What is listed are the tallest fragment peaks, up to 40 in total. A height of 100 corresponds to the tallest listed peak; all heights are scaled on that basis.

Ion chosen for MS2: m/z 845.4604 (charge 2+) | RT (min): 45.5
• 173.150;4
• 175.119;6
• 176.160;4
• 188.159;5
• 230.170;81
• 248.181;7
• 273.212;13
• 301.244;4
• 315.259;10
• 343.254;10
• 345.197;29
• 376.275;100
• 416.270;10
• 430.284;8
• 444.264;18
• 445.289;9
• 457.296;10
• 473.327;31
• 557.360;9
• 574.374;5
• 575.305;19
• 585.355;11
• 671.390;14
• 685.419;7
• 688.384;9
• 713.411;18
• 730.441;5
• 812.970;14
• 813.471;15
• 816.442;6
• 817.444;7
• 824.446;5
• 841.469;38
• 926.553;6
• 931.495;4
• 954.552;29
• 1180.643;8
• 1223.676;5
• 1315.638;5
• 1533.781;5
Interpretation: [TMT6plex]-DVMLQNGETPK[TMT6plex] (highly likely, 90%)
Mods: a TMT 6/10/11-plex tag on the N-terminus and a TMT 6/10/11-plex tag on K11
Share of listed intensity explained: 51%
Protein match: Chromodomain-helicase-DNA-binding protein 4 (Chd4, Q6PDQ2)
Protein positions: 1674-1684
Taxon: Mus musculus
Fragment matches:
• 173.150;4 <?>
• 175.119;6 <?>
• 176.160;4 <?>
• 188.159;5 <?>
• 230.170;81 <tag ion>
• 248.181;7 <?>
• 273.212;13 <?>
• 301.244;4 <?>
• 315.259;10 <?>
• 343.254;10 <?>
• 345.197;29 <b1>
• 376.275;100 <y1>
• 416.270;10 <a2>
• 430.284;8 <?>
• 444.264;18 <b2>
• 445.289;9 <?>
• 457.296;10 <?>
• 473.327;31 <y2>
• 557.360;9 <?>
• 574.374;5 <y3>
• 575.305;19 <b3>
• 585.355;11 <?>
• 671.390;14 <?>
• 685.419;7 <?>
• 688.384;9 <b4>
• 713.411;18 <?>
• 730.441;5 <?>
• 812.970;14 <?>
• 813.471;15 <?>
• 816.442;6 <b5>
• 817.444;7 <?>
• 824.446;5 <?>
• 841.469;38 <?>
• 926.553;6 <?>
• 931.495;4 <?>
• 954.552;29 <?>
• 1180.643;8 <?>
• 1223.676;5 <?>
• 1315.638;5 <?>
• 1533.781;5 <?>

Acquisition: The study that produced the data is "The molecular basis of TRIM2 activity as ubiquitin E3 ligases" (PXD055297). The study's record names Homo sapiens and Mus musculus. Sample conditions: method: TMT isobaric labelling, high pH reversed-phase fractionation, nanoLC-MS/MS DDA; fraction: fraction 10. For digestion, trypsin was used. Fragmented using HCD.